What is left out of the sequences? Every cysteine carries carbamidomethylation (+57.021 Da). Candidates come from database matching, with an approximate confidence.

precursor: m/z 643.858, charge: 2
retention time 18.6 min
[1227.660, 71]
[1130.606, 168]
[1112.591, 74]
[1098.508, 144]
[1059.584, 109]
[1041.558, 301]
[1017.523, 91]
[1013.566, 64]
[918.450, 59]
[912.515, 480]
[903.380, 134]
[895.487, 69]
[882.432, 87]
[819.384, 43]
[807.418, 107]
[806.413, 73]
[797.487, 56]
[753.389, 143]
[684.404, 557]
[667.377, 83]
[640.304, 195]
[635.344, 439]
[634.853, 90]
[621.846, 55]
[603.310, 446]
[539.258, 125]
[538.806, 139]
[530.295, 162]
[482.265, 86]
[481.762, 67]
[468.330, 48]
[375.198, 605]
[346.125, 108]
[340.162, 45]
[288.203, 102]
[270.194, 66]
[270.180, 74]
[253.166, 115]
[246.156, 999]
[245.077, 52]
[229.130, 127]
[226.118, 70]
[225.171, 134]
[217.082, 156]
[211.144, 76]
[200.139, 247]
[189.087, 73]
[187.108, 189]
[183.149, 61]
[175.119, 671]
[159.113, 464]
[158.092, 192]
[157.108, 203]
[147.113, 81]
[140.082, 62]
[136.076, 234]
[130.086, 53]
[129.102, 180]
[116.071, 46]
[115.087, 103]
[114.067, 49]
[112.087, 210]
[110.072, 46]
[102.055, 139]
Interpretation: RLVVTDIDEAR
Assignment confidence: firm
PTMs: none | Chemical formula: C54H95N17O19 | Matched intensity: 62% | Cleavages seen: 9 of 10 | Protein: Alcohol dehydrogenase, zinc-binding domain protein (Cst_c08620, L7VN12) | Position in protein: 206-216 | Taxon: Thermoclostridium stercorarium | Order taken from the database: T5-D6
Peak assignments: {"175.119": "y1", "246.156": "y2", "375.198": "y3", "603.310": "y5", "819.384": "y7", "918.450": "y8", "1017.523": "y9", "1130.606": "y10", "270.194": "b2", "468.330": "b4", "684.404": "b6", "797.487": "b7", "912.515": "b8", "1041.558": "b9", "1112.591": "b10", "157.108": "y1-H2O", "158.092": "y1-NH3", "229.130": "y2-NH3", "253.166": "b2-NH3", "667.377": "b6-NH3", "895.487": "b8-NH3", "1013.566": "a9", "634.853": "precursor-H2O++", "635.344": "precursor-NH3++", "189.087": "int(TD-CO)", "217.082": "int(TD)", "245.077": "int(DE)", "102.055": "immonium E", "112.087": "immonium R-NH3"}

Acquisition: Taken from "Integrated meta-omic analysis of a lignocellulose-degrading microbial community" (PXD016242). Recorded for this sample: organism: SEM1b microbial consortium (Ruminiclostridium thermocellum, Coprothermobacter proteolyticus, Methanothermobacter thermautotrophicus and others); material: cells from culture; medium: spruce cellulose medium; time: 38 h. The sample was digested using trypsin. The instrument was Q Exactive, and the fragmentation method was HCD.